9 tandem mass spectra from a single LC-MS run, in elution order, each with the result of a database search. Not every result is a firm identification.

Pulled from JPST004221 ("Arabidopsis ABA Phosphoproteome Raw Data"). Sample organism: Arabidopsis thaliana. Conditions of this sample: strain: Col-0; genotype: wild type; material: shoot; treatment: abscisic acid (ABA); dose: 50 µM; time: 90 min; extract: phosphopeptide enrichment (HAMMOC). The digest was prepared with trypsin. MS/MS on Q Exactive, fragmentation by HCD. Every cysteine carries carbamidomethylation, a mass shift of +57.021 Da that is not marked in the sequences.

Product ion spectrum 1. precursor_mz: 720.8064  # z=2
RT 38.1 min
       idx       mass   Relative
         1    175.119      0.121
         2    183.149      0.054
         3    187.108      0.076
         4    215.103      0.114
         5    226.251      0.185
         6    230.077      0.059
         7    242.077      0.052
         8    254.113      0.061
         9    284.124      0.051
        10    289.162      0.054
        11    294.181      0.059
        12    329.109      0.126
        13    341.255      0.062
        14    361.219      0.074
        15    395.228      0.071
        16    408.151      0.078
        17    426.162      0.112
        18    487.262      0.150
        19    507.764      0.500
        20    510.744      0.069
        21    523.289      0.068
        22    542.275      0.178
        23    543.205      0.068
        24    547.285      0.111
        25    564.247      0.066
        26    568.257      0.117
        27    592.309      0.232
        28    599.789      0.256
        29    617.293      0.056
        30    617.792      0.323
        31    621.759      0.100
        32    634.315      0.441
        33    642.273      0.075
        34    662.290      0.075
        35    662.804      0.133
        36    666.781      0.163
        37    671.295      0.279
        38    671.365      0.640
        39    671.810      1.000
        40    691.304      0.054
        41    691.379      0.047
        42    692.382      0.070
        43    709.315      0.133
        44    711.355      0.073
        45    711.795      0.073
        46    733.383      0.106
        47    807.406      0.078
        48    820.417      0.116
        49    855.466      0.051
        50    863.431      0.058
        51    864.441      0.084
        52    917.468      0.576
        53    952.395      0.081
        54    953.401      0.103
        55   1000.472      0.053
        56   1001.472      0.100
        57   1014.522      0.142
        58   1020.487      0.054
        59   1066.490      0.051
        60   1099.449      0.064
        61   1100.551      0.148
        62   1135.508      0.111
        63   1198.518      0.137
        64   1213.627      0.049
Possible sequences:
1) GSDS(+79.97)PPSVSGESVR [99%]
Molecular formula: C54H90N17O27P; Calculated mass: 1439.5930 Da; Backbone bonds with an ion: 8 of 13; Order not fixed by the main ion series: G1-S4, G10-E11, S12-V13
Matched peaks: 175.119 -> y1, 361.219 -> y3, 547.285 -> y5, 634.315 -> y6, 733.383 -> y7, 820.417 -> y8, 917.468 -> y9, 1014.522 -> y10, 507.764 -> y10++, 617.293 -> y6-NH3, 542.275 -> y11-H3PO4++, 599.789 -> y12-H3PO4++, 242.077 -> b3-H2O, 329.109 -> b4-H3PO4, 426.162 -> b5-H3PO4, 709.315 -> b8-H3PO4, 671.810 -> precursor-H3PO4++, 711.795 -> precursor-H2O++, 187.108 -> internal SV

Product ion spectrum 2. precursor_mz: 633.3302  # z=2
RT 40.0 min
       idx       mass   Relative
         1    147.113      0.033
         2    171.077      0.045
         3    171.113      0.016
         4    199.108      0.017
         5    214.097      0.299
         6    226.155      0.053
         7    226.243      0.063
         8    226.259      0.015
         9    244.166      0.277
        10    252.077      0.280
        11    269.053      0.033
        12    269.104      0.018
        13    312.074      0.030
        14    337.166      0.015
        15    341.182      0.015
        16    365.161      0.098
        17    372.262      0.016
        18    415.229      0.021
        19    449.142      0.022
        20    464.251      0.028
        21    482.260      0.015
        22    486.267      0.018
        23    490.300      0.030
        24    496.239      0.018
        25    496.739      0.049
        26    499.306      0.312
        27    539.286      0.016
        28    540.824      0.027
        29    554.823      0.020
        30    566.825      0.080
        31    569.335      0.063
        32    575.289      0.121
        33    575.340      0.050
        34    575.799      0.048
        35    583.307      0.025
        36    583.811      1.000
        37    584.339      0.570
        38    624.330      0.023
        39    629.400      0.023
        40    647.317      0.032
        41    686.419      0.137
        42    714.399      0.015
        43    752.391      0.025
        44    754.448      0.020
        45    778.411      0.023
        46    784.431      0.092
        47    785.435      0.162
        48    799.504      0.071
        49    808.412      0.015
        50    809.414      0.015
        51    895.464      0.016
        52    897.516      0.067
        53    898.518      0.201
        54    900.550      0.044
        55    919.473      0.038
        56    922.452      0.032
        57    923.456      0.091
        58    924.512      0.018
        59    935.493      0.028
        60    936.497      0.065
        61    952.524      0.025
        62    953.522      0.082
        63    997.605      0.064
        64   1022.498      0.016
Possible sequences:
1) ST(+79.97)PTLGGSLKPK [80%]
2) S(+79.97)TPTLGGSLKPK [15%]
Source protein: HSP20-like chaperones superfamily protein (SLI1, Q9S732); Organism: Arabidopsis thaliana
Matched peaks under the best match: 147.113 -> y1, 244.166 -> y2, 372.262 -> y3, 629.400 -> y6, 686.419 -> y7, 799.504 -> y8, 900.550 -> y9, 997.605 -> y10, 499.306 -> y10++, 269.053 -> b2, 1022.498 -> b10, 226.155 -> y2-H2O, 490.300 -> y10-H2O++, 540.824 -> y11-H3PO4++, 171.077 -> b2-H3PO4, 449.142 -> b4-H2O, 482.260 -> b5-H3PO4, 539.286 -> b6-H3PO4, 924.512 -> b10-H3PO4, 584.339 -> precursor-H3PO4++

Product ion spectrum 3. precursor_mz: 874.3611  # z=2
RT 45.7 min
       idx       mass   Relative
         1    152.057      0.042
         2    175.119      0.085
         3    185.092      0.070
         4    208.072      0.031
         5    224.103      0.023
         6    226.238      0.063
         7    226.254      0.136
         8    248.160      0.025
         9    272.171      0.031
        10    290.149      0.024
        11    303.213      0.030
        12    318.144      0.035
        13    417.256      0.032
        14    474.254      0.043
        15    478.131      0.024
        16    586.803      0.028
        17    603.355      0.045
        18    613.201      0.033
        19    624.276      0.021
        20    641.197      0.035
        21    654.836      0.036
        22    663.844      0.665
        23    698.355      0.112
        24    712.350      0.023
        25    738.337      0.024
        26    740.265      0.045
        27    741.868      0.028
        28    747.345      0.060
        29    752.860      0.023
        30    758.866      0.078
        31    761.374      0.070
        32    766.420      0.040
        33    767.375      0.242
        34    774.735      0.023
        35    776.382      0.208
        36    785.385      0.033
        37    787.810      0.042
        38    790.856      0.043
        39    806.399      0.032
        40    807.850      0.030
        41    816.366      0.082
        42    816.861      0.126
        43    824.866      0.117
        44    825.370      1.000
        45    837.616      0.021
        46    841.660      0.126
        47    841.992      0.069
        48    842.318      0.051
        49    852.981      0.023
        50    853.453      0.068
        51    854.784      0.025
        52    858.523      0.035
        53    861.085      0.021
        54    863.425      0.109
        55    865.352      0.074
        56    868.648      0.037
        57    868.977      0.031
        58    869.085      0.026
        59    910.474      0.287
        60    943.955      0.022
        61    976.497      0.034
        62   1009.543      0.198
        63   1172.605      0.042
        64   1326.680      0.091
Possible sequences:
1) S(+79.97)SS(+79.97)PGYVGSYSVNKR [98%]
Molecular formula: C68H108N20O30P2; Calculated mass: 1746.7015 Da; Backbone bonds with an ion: 12 of 14; Order not fixed by the main ion series: P4-G5, S11-V12
Matched peaks: 175.119 -> y1, 303.213 -> y2, 417.256 -> y3, 603.355 -> y5, 766.420 -> y6, 853.453 -> y7, 910.474 -> y8, 1009.543 -> y9, 1172.605 -> y10, 586.803 -> y10++, 1326.680 -> y12, 663.844 -> y12++, 747.345 -> y13++, 790.856 -> y14++, 654.836 -> y12-H2O++, 698.355 -> y13-H3PO4++, 738.337 -> y13-H2O++, 741.868 -> y14-H3PO4++, 478.131 -> b5-H3PO4, 641.197 -> b6-H3PO4, 740.265 -> b7-H3PO4, 825.370 -> precursor-H3PO4++, 865.352 -> precursor-H2O++, 318.144 -> internal PGY

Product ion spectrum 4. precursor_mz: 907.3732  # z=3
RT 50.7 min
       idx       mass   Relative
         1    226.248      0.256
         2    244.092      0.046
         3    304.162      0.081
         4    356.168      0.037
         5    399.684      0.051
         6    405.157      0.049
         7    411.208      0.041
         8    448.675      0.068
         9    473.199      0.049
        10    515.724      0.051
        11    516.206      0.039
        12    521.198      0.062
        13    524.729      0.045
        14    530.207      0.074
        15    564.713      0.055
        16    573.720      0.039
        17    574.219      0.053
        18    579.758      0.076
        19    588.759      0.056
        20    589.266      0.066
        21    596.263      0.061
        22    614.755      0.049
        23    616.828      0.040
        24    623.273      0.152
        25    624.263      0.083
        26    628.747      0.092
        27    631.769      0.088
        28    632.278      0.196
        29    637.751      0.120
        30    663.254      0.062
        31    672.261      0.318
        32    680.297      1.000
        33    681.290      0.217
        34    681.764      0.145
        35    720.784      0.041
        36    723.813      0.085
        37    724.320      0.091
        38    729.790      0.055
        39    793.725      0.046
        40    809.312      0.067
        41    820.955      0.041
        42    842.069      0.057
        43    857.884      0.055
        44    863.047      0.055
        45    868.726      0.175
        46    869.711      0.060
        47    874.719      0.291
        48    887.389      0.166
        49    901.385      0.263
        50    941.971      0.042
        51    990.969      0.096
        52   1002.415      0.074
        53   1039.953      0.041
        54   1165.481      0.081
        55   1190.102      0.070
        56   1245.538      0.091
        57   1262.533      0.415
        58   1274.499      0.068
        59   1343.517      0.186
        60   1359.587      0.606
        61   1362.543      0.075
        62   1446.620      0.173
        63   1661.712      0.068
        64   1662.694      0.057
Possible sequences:
1) RANS(+79.97)YHSYSQSPPYDYQYEER [98%]
Molecular formula: C116H159N32O43P; Calculated mass: 2719.0976 Da; Backbone bonds with an ion: 13 of 20; Order not fixed by the main ion series: R1-H6, Y18-E19, E20-R21
Matched peaks: 304.162 -> y2, 596.263 -> y4, 724.320 -> y5, 887.389 -> y6, 1002.415 -> y7, 1165.481 -> y8, 1262.533 -> y9, 631.769 -> y9++, 1359.587 -> y10, 680.297 -> y10++, 1446.620 -> y11, 723.813 -> y11++, 1661.712 -> y13, 809.312 -> b6, 405.157 -> b6++, 448.675 -> b7++, 530.207 -> b8++, 573.720 -> b9++, 1274.499 -> b10, 637.751 -> b10++, 729.790 -> b12++, 411.208 -> b4-H3PO4, 356.168 -> b6-H3PO4++, 399.684 -> b7-H3PO4++, 521.198 -> b8-H2O++, 524.729 -> b9-H3PO4++, 564.713 -> b9-H2O++, 588.759 -> b10-H3PO4++, 628.747 -> b10-H2O++, 1343.517 -> b11-H2O, 632.278 -> b11-H3PO4++, 720.784 -> b12-H2O++, 874.719 -> precursor-H3PO4+++, 574.219 -> b9++ 13C, 589.266 -> b10-H3PO4++ 13C

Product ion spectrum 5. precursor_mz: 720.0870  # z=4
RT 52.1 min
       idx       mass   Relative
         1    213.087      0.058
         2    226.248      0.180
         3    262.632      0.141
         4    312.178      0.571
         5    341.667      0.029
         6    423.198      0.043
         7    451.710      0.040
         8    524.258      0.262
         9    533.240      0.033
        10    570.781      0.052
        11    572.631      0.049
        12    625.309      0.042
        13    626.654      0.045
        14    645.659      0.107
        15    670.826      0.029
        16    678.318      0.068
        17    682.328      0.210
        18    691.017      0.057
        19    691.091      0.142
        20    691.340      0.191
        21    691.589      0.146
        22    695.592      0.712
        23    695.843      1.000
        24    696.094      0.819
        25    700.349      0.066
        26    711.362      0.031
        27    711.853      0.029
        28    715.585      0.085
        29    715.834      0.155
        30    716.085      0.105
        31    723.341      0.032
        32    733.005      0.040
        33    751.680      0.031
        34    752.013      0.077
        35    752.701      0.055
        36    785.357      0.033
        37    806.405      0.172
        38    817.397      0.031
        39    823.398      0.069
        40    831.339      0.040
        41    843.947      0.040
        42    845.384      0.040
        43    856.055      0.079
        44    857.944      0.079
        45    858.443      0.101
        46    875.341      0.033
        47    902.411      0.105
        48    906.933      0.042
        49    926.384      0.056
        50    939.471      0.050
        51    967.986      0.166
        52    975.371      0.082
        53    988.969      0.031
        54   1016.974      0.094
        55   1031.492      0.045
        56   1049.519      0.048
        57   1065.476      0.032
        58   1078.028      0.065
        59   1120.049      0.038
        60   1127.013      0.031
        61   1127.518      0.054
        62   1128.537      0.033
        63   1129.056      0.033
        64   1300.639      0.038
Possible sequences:
1) (-17.03)-QPAS(+79.97)ERVPNSHPRPPVYGYGTPDHR [80%]
2) (-17.03)-QPASERVPNS(+79.97)HPRPPVYGYGTPDHR [10%]
Matched peaks under the best match: 312.178 -> y2, 524.258 -> y4, 262.632 -> y4++, 625.309 -> y5, 682.328 -> y6, 341.667 -> y6++, 845.384 -> y7, 423.198 -> y7++, 902.411 -> y8, 451.710 -> y8++, 1065.476 -> y9, 533.240 -> y9++, 806.405 -> y14++, 831.339 -> b7, 906.933 -> b16++, 1016.974 -> b18++, 678.318 -> b18+++, 1127.013 -> b20++, 751.680 -> b20+++, 785.357 -> b21+++, 856.055 -> b23+++, 670.826 -> y12-H2O++, 1031.492 -> b10-H3PO4, 711.362 -> b13-H3PO4++, 857.944 -> b16-H3PO4++, 939.471 -> b17-H3PO4++, 967.986 -> b18-H3PO4++, 1049.519 -> b19-H3PO4++, 1078.028 -> b20-H3PO4++, 695.592 -> precursor-H3PO4++++, 715.585 -> precursor-H2O++++, 715.834 -> precursor-NH3++++, 213.087 -> internal PD, 695.843 -> precursor-H3PO4++++ 13C, 696.094 -> precursor-H3PO4++++ 13C2, 716.085 -> precursor-NH3++++ 13C, 752.013 -> b20+++ 13C, 858.443 -> b16-H3PO4++ 13C, 1127.518 -> b20++ 13C

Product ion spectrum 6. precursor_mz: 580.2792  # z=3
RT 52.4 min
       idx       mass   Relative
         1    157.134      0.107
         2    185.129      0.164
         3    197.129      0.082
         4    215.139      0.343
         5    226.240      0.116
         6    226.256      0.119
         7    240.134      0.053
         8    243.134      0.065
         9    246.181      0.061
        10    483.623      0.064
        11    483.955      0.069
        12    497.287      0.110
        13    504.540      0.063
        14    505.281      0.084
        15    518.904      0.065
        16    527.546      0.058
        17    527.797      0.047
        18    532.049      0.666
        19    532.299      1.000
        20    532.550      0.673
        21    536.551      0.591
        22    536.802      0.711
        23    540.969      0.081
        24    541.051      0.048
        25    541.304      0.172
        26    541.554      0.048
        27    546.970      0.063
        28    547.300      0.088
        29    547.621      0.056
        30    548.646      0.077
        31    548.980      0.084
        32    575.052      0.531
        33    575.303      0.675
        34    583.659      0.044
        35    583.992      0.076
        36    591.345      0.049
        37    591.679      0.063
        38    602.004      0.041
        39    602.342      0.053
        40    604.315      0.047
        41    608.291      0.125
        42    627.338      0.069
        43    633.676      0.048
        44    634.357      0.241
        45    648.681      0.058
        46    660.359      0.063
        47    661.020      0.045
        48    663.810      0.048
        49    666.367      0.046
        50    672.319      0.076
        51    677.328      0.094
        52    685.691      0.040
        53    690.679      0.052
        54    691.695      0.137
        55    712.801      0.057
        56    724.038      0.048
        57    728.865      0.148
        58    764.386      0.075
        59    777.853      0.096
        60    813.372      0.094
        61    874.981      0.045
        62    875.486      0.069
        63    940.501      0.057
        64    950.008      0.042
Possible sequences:
1) IALQGS(+79.97)GGDRELM(+15.99)APK [90%]
Molecular formula: C69H120N21O27PS; Calculated mass: 1737.8121 Da; Backbone bonds with an ion: 3 of 15; Order not fixed by the main ion series: L3-M13, A14-K16
Matched peaks: 777.853 -> y14++, 518.904 -> y14+++, 813.372 -> y15++, 185.129 -> b2, 712.801 -> b13++, 608.291 -> y12-H3PO4++, 672.319 -> y13-H3PO4++, 728.865 -> y14-H3PO4++, 764.386 -> y15-H3PO4++, 666.367 -> b8-H3PO4, 157.134 -> a2, 547.621 -> precursor-H3PO4+++

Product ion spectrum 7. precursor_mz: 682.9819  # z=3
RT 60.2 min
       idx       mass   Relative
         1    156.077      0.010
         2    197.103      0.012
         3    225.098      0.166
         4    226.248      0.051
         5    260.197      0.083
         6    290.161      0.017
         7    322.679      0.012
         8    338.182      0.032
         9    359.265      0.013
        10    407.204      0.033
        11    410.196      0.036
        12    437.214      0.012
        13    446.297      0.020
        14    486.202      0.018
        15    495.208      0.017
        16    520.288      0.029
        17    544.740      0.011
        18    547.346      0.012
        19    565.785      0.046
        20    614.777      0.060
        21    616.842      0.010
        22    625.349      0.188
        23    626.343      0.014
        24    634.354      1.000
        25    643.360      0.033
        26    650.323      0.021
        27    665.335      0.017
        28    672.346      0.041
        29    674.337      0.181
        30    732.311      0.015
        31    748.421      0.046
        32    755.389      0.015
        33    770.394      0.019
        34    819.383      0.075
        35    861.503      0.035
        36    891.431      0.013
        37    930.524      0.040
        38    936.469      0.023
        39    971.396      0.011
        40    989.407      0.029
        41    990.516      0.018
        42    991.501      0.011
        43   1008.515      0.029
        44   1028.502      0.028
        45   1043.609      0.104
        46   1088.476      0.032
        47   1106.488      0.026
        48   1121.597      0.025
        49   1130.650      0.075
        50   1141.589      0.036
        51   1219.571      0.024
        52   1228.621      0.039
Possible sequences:
1) ARPSPYM(+15.99)PPPS(+79.97)PWTNPR [90%]
Molecular formula: C89H132N25O27PS; Calculated mass: 2045.9183 Da; Backbone bonds with an ion: 3 of 16; Order not fixed by the main ion series: A1-Y6, P8-S11, P12-R17
Matched peaks: 770.394 -> y6, 614.777 -> y10++, 672.346 -> b6, 819.383 -> b7, 410.196 -> b7++, 936.469 -> y8-H3PO4, 565.785 -> y10-H3PO4++, 650.323 -> precursor-H3PO4+++

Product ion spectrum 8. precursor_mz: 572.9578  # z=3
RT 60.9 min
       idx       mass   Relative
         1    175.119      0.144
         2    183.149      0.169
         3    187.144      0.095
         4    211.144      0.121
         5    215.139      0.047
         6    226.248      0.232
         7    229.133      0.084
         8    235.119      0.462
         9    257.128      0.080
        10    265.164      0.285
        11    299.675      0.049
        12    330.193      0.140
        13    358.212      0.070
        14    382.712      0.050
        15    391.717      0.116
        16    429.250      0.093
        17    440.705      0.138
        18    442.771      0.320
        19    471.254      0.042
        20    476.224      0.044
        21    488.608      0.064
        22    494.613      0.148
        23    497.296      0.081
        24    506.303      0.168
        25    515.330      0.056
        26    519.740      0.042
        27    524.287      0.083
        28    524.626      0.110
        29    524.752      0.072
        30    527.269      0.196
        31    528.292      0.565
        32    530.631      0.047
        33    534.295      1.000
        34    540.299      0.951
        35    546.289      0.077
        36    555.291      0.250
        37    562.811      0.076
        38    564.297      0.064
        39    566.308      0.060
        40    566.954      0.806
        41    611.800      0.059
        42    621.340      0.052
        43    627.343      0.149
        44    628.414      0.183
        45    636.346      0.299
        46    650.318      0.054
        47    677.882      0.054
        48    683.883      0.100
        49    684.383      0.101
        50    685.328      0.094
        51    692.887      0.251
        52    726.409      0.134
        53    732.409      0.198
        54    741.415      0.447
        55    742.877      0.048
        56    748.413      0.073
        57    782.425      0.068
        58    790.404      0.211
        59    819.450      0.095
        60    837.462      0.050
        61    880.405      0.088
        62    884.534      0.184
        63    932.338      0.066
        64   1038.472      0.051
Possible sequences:
1) HPLFAISAPSS(+79.97)PTRR [90%]
2) HPLFAISAPS(+79.97)SPTRR [5%]
Molecular formula: C73H118N23O23P; Calculated mass: 1715.8509 Da; Backbone bonds with an ion: 10 of 14; Order not fixed by the main ion series: P9-S11, P12-R14
Matched peaks under the best match: 175.119 -> y1, 265.164 -> y4++, 880.405 -> y7, 440.705 -> y7++, 476.224 -> y8++, 1038.472 -> y9, 519.740 -> y9++, 611.800 -> y11++, 685.328 -> y12++, 790.404 -> y14++, 527.269 -> y14+++, 235.119 -> b2, 566.308 -> b5, 837.462 -> b8, 299.675 -> y5-H3PO4++, 782.425 -> y7-H3PO4, 391.717 -> y7-H3PO4++, 562.811 -> y11-H3PO4++, 636.346 -> y12-H3PO4++, 692.887 -> y13-H3PO4++, 741.415 -> y14-H3PO4++, 330.193 -> b3-H2O, 748.413 -> b7-H2O, 819.450 -> b8-H2O, 540.299 -> precursor-H3PO4+++, 566.954 -> precursor-H2O+++, 183.149 -> internal PL-CO, 211.144 -> internal PL, 358.212 -> internal PLF, 429.250 -> internal PLFA

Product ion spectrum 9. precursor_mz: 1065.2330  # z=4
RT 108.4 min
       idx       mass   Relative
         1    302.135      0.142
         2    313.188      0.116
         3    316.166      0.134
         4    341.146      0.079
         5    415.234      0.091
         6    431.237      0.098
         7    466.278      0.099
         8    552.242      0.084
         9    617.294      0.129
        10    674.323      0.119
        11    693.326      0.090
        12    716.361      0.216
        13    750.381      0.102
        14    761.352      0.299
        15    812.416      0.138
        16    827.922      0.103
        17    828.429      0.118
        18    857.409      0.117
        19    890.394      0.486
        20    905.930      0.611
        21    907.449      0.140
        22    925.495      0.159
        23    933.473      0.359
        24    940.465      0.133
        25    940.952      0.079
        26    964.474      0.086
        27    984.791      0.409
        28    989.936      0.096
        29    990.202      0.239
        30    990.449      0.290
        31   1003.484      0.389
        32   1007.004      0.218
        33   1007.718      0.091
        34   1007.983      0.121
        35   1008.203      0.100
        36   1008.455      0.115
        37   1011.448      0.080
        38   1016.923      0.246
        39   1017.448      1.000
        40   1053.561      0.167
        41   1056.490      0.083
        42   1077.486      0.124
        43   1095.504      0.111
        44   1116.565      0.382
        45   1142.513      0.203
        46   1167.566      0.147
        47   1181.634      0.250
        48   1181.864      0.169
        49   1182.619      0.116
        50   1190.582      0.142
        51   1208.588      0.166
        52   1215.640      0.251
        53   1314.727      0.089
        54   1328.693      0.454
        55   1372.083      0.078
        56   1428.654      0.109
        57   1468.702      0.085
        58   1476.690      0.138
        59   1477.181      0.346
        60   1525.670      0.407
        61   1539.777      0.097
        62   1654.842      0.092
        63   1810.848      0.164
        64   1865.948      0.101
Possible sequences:
1) TEAPAFVYDTLPPLSFSDSNQS(+79.97)PPPTHEESHQYSVFR [30%]
2) TEAPAFVYDTLPPLSFS(+79.97)DSNQSPPPTHEESHQYSVFR [10%]
3) TEAPAFVYDTLPPLS(+79.97)FSDSNQSPPPTHEESHQYSVFR [10%]
4) TEAPAFVYDTLPPLSFSDS(+79.97)NQSPPPTHEESHQYSVFR [10%]
Matched peaks under the best match: 857.409 -> y14++, 1810.848 -> y15, 905.930 -> y15++, 1372.083 -> y23++, 1525.670 -> y26++, 1017.448 -> y26+++, 302.135 -> b3, 617.294 -> b6, 716.361 -> b7, 1095.504 -> b10, 1208.588 -> b11, 1476.690 -> y26-H3PO4++, 1077.486 -> b10-H2O, 1190.582 -> b11-H2O, 316.166 -> internal PAF, 415.234 -> internal PAFV, 693.326 -> internal PAFVYD, 1477.181 -> y26-H3PO4++ 13C
Another precursor seems to contribute: IQAIQEELQQFPNPNEVVLLESNEQQR/3 at m/z 1065.21, with 313.188 -> b3, 431.237 -> y3, 674.323 -> y5, 761.352 -> y6, 812.416 -> b7, 890.394 -> y7, 925.495 -> b8, 1003.484 -> y8, 1053.561 -> b9, 1116.565 -> y9, 1215.640 -> y10, 1328.693 -> b11, 1539.777 -> b13, 1654.842 -> y14, 1865.948 -> y16